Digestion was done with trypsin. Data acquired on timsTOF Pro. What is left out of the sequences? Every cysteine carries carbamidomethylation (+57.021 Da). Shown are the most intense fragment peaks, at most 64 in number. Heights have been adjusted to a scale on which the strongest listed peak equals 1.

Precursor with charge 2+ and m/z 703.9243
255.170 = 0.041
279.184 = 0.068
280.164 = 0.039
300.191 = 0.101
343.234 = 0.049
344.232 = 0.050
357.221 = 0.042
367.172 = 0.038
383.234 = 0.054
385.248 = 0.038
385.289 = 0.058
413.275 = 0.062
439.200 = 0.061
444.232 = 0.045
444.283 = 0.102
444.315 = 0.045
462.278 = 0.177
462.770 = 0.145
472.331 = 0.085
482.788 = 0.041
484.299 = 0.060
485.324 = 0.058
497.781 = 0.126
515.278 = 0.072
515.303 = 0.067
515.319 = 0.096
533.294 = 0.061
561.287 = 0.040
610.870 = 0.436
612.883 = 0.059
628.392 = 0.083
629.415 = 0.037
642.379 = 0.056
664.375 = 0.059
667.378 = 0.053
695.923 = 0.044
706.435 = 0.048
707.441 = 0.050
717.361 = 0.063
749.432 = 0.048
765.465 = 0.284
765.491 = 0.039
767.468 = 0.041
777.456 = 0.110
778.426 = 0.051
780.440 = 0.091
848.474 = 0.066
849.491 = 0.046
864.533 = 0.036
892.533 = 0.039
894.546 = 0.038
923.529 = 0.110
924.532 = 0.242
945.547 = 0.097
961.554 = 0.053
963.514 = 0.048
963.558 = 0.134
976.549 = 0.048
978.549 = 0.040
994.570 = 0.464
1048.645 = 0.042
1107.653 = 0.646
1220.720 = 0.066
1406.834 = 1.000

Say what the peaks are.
{"y4": 444.283, "y5": 515.319, "y6": 628.392, "y7": 765.465, "y7++": 383.234, "y9": 923.529, "y9++": 462.278, "y10": 994.570, "y10++": 497.781, "y11": 1107.653, "y12": 1220.720, "y12++": 610.870, "b3": 300.191, "b4": 413.275, "b7": 642.379, "b9": 892.533, "b10": 963.558, "y8-NH3": 849.491, "y10-H2O": 976.549, "b10-H2O": 945.547, "a9": 864.533, "p": 1406.834, "internal AGTH": 367.172}

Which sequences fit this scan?
SVIIAGTHLAPSIK 0.99

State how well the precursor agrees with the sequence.
theoretical_mz=703.9219; error=+3.4 ppm.

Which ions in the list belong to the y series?
y4, y5, y6, y7, y9, y10, y11 and y12.

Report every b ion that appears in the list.
b3, b4, b7, b9 and b10.